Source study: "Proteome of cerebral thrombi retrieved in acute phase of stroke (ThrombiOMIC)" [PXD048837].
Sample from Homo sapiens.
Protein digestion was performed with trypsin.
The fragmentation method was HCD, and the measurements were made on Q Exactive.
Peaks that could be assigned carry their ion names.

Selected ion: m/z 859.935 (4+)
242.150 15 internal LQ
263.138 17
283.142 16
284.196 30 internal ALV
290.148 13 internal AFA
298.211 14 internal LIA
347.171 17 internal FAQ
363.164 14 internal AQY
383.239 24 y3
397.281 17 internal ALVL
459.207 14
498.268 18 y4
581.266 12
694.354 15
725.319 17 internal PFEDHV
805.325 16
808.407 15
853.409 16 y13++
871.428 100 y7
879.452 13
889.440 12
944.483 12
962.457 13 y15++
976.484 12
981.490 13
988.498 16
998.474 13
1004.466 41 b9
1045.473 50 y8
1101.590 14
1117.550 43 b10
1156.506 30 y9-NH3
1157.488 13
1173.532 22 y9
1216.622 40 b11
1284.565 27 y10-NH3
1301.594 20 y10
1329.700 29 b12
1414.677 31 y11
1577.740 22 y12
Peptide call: DLGEENFKALVLIAFAQYLQQC(+71.04)PFEDHVK (99%)
Matched intensity: 75% | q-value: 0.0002 | Protein's organism: Homo sapiens | Neutral mass: 3435.711 Da